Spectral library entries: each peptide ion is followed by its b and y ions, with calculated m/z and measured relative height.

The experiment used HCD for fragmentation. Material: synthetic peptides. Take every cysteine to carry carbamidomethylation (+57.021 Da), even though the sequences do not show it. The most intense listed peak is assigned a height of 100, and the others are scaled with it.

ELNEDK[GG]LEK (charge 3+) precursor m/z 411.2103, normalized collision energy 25
[389.24,100][y3]  [147.11,82][y1]  [276.16,61][y2]  [495.25,41][y7(2+)]  [746.40,39][y5]
[373.71,37][y5(2+)]  [438.23,30][y6(2+)]  [316.19,20][y4(2+)]  [243.13,16][b2]  [875.45,15][y6]
[631.38,14][y4]  [601.25,10][b5]  [843.38,7][b6]  [357.18,5][b3]  [551.79,4][y8(2+)]

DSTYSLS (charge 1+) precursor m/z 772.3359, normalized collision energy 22
[667.29,100][b6]  [554.21,74][b5]  [467.18,30][b4]  [304.11,17][b3]

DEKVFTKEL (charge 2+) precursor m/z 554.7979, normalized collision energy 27
[489.25,100][b8(2+)]  [497.28,87][y8(2+)]  [432.76,70][y7(2+)]  [637.36,63][y5]  [472.24,56][b4]
[736.42,49][y6]  [245.08,24][b2]  [490.29,24][y4]  [373.17,22][b3]  [389.24,22][y3]
[848.45,22][b7]  [619.31,18][b5]  [864.52,16][y7]  [720.36,15][b6]  [261.14,14][y2]
[132.10,11][y1]  [424.73,5][b7(2+)]  [977.49,4][b8]

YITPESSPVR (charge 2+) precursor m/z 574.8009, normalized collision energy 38
[771.40,100][y7]  [386.20,63][y7(2+)]  [545.30,56][y5]  [277.15,49][b2]  [872.45,45][y8]
[674.35,33][y6]  [175.12,18][y1]  [371.24,10][y3]  [458.27,9][y4]  [378.20,7][b3]
[436.73,7][y8(2+)]  [985.53,2][y9]

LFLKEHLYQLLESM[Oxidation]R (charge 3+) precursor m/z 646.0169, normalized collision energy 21
[643.37,100][b10(2+)]  [651.31,80][y5]  [586.83,68][b9(2+)]  [838.45,65][y13(2+)]  [764.40,64][y6]
[699.91,63][b11(2+)]  [538.23,56][y4]  [261.16,54][b2]  [522.80,50][b8(2+)]  [892.46,32][y7]
[409.19,20][y3]  [881.52,11][b7]  [781.90,9][y12(2+)]  [374.24,8][b3]  [1055.52,8][y8]
[441.27,7][b7(2+)]  [528.26,7][y8(2+)]  [175.12,6][y1]

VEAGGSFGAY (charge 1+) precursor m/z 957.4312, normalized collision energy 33
[357.18,100][b4]  [601.26,30][y6]  [776.36,25][b9]  [182.08,21][y1]  [658.28,13][y7]

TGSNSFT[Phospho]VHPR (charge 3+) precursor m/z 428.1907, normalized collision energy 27
[272.17,100][y2]  [409.23,71][y3]  [159.08,59][b2]  [508.30,26][y4]  [462.21,20][y7(2+)]
[175.12,19][y1]  [205.12,13][y3(2+)]  [689.31,12][y5]  [519.23,11][y8(2+)]  [562.75,9][y9(2+)]
[246.11,8][b3]  [923.41,8][y7]  [836.38,6][y6]  [254.65,5][y4(2+)]

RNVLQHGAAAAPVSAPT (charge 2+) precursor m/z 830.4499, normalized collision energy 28
[545.30,100][b11(2+)]  [217.12,89][y2]  [713.38,55][y8]  [1089.59,49][b11]  [509.78,39][b10(2+)]
[643.36,33][b13(2+)]  [722.39,28][b15(2+)]  [686.88,25][b14(2+)]  [1443.78,23][b15]  [571.31,20][y6]
[474.26,19][y5]  [593.83,15][b12(2+)]  [1018.55,12][b10]  [611.36,9][b5]  [748.42,9][b6]
[288.16,8][y3]  [438.74,8][b8(2+)]  [1285.71,6][b13]  [876.48,5][b8]  [947.52,5][b9]
[483.30,4][b4]  [642.35,4][y7]  [1372.74,4][b14]  [770.92,3][b16(2+)]  [375.19,2][y4]
[805.44,2][b7]  [1049.54,2][y12]  [370.22,1][b3]

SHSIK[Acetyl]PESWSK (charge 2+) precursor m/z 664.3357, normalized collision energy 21
[1103.57,100][y9]  [225.10,99][b2]  [733.35,59][y6]  [595.32,48][b5]  [903.46,29][y7]
[1016.54,26][y8]  [312.13,21][b3]  [620.82,17][y10(2+)]  [425.21,13][b4]  [234.14,10][y2]
[507.26,8][y4]  [821.42,7][b7]  [147.11,5][y1]  [1094.53,5][b9]  [420.22,3][y3]
[552.29,3][y9(2+)]  [908.45,1][b8]

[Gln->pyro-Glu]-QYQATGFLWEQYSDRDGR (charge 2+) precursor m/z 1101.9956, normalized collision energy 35
[232.14,100][y2]  [403.16,48][b3]  [347.17,21][y3]  [474.20,17][b4]  [503.27,16][y4]
[175.12,13][y1]  [779.34,13][b7]  [575.25,11][b5]  [1971.85,11][b16]  [632.27,10][b6]
[900.92,6][y15(2+)]  [865.40,5][y14(2+)]  [275.10,4][b2]  [656.29,4][y10(2+)]  [814.88,4][y13(2+)]
[892.42,4][b8]  [786.37,3][y12(2+)]  [996.45,3][y8]  [1078.50,3][b9]  [712.83,2][y11(2+)]

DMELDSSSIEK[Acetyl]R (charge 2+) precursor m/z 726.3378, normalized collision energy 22
[963.47,100][y8]  [376.12,81][b3]  [1076.56,57][y9]  [848.45,52][y7]  [761.42,39][y6]
[247.07,35][b2]  [474.27,34][y3]  [489.20,31][b4]  [674.38,31][y5]  [603.30,25][y10(2+)]
[604.23,22][b5]  [1205.60,20][y10]  [587.35,16][y4]  [345.22,13][y2]  [175.12,12][y1]
[691.26,12][b6]  [538.78,8][y9(2+)]  [778.29,6][b7]  [1277.56,3][b11]  [865.32,2][b8]
[978.41,2][b9]

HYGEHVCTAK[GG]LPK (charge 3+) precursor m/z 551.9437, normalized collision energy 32
[244.17,100][y2]  [624.25,75][b5]  [312.63,74][b5(2+)]  [147.11,67][y1]  [931.50,58][y7]
[758.88,52][y12(2+)]  [487.19,45][b4]  [771.47,42][y6]  [649.29,30][b10(2+)]  [301.13,29][b2]
[670.42,24][y5]  [705.83,21][b11(2+)]  [442.18,20][b7(2+)]  [677.35,18][y11(2+)]  [723.32,17][b6]
[357.25,14][y3]  [362.16,14][b6(2+)]  [599.39,14][y4]  [1030.57,12][y8]

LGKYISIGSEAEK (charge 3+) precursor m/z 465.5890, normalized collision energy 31
[620.29,100][y6]  [662.39,31][b6]  [347.19,18][y3]  [563.27,16][y5]  [733.37,13][y7]
[462.27,11][b4]  [147.11,10][y1]  [476.24,10][y4]  [820.40,10][y8]  [276.16,8][y2]
[575.36,6][b5]  [641.34,6][y12(2+)]  [171.11,5][b2]  [299.21,4][b3]  [282.14,3][y5(2+)]
[331.70,3][b6(2+)]  [367.19,3][y7(2+)]  [933.49,3][y9]  [1096.55,3][y10]  [310.65,2][y6(2+)]
[612.83,1][y11(2+)]

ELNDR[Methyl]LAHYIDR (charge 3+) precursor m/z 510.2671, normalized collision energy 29
[643.83,100][y10(2+)]  [566.29,94][y4]  [352.18,31][y5(2+)]  [403.23,31][y3]  [826.44,28][b7]
[703.35,24][y5]  [175.12,23][y1]  [700.38,23][y11(2+)]  [482.25,22][b8(2+)]  [529.30,10][y8(2+)]
[586.81,7][y9(2+)]  [642.32,6][b5]  [563.79,5][b9(2+)]  [290.15,3][y2]